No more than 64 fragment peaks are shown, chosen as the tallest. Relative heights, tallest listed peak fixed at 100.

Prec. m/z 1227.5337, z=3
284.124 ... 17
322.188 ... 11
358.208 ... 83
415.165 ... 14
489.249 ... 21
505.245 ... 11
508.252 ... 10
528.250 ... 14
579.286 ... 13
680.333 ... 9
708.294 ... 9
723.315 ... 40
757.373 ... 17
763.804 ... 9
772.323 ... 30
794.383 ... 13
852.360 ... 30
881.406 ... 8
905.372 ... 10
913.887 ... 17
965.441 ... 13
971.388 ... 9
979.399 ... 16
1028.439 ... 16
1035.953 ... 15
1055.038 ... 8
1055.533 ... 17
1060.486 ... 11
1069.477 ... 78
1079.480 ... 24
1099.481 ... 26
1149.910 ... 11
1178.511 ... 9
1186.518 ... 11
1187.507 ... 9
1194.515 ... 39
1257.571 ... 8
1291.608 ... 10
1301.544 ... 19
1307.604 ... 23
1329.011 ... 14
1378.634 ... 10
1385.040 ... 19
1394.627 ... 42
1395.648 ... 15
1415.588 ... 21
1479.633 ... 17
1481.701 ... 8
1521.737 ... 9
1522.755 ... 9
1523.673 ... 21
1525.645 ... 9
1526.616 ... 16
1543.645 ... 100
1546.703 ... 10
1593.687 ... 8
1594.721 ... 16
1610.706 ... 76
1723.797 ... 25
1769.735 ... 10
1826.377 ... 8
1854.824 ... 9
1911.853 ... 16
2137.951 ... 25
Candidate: ALHGEATNSM(+15.99)ASDNQPEGMISESLDNLESM(+15.99)MPNK
Confidence: 0.60
Also possible: ALHGEATNSM(+15.99)ASDNQPEGMISESLDNLESMM(+15.99)PNK, 0.40
Protein match: Double-stranded RNA-specific adenosine deaminase (ADAR, P55265); Taxon: Homo sapiens
Explained peaks (first sequence): 284.124 -> internal PEG, 322.188 -> b3+, 358.208 -> y3+, 415.165 -> internal PEGM, 489.249 -> y4+, 508.252 -> b5+, 528.250 -> internal PEGMI, 579.286 -> b6+, 680.333 -> b7+, 708.294 -> b14++, 723.315 -> y6+, 763.804 -> b15-NH3++, 772.323 -> b15++, 794.383 -> b8+, 852.360 -> y7+, 881.406 -> b9+, 905.372 -> b18-NH3++, 913.887 -> b18++, 965.441 -> y8+, 979.399 -> b19++, 1028.439 -> b10+, 1035.953 -> b20++, 1060.486 -> y19-H2O++, 1069.477 -> y19++, 1079.480 -> y9+, 1099.481 -> b11+, 1178.511 -> b23-H2O++, 1186.518 -> b12+, 1187.507 -> b23++, 1194.515 -> y10+, 1301.544 -> b13+, 1307.604 -> y11+, 1394.627 -> y12+, 1415.588 -> b14+, 1479.633 -> b28++, 1523.673 -> y13+, 1525.645 -> b15-H2O+, 1526.616 -> b15-NH3+, 1543.645 -> b15+, 1546.703 -> y14-CH4SO+, 1593.687 -> y14-NH3+, 1610.706 -> y14+, 1723.797 -> y15+, 1769.735 -> b17+, 1854.824 -> y16+, 1911.853 -> y17+, 2137.951 -> y19+

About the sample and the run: The sample is from Homo sapiens. Recorded for this sample: strain: HEK-293T; material: cells. The protease here was trypsin. Recorded with HCD fragmentation (instrument: Q Exactive).